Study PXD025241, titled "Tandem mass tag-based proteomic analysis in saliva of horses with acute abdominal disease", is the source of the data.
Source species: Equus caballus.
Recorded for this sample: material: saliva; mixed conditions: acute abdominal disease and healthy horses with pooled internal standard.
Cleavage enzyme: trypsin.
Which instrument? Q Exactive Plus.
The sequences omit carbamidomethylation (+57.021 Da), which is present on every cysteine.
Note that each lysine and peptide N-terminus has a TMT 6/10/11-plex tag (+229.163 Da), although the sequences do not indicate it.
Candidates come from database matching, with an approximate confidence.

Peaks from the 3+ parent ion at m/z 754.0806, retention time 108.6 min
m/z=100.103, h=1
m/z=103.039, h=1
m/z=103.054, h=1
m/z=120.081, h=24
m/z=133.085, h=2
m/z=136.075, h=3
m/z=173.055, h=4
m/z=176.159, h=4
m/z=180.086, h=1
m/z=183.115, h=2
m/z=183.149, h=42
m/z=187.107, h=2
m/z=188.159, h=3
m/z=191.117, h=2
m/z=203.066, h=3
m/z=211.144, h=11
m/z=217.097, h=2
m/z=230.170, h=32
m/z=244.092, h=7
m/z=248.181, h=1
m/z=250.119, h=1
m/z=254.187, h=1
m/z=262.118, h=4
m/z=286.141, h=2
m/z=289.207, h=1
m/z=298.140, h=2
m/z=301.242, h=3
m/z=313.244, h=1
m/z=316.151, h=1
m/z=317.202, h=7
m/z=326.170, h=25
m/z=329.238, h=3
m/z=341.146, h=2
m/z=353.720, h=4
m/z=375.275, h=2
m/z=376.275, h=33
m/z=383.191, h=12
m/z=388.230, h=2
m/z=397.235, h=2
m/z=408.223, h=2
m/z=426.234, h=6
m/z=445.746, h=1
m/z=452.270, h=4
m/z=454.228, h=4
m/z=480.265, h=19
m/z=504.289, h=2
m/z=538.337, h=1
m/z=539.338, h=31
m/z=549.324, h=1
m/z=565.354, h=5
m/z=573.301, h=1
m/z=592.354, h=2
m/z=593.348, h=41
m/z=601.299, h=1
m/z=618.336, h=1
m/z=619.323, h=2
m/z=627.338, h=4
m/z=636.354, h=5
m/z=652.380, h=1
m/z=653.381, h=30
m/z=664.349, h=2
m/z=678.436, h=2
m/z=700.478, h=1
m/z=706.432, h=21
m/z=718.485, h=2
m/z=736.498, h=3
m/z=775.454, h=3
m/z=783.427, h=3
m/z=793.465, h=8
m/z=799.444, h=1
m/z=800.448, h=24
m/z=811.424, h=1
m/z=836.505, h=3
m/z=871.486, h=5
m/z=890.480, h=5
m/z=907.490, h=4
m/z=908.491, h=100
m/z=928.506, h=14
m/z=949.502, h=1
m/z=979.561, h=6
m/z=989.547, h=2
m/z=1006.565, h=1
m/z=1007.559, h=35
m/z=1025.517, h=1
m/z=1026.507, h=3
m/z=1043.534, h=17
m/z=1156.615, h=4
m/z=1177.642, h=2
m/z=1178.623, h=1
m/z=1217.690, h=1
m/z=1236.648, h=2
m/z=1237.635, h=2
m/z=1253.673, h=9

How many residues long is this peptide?
16 amino acid residues.

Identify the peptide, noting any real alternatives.
SYLLSDVPIDGAFNYK (very strong)

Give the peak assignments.
y1: 376.28
y2: 539.34
y3: 653.38
y4: 800.45
y5: 871.49
y6: 928.51
y7: 1043.53
y8: 1156.62
y9: 1253.67
y9²⁺: 627.34
b1: 317.20
b2: 480.27
b3: 593.35
b4: 706.43
b5: 793.47
b6: 908.49
b7: 1007.56
b9: 1217.69
y3-NH3: 636.35
y4-NH3: 783.43
y7-H2O: 1025.52
y7-NH3: 1026.51
y9-NH3: 1236.65
y9-H2O²⁺: 618.34
b5-H2O: 775.45
b6-H2O: 890.48
b7-H2O: 989.55
a1: 289.21
a2: 452.27
a3: 565.35
a4: 678.44
a7: 979.56
DG internal: 173.06
PI-CO internal: 183.15
SD internal: 203.07
PI internal: 211.14
DGA internal: 244.09
FN internal: 262.12
IDG internal: 286.14
LSD-H2O internal: 298.14
LSD internal: 316.15
PID internal: 326.17
PIDG internal: 383.19
PIDGA internal: 454.23
PIDGAF internal: 601.30
imm(F): 120.08
imm(Y): 136.08
tag ion: 230.17

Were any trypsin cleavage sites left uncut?
Missed sites: 0.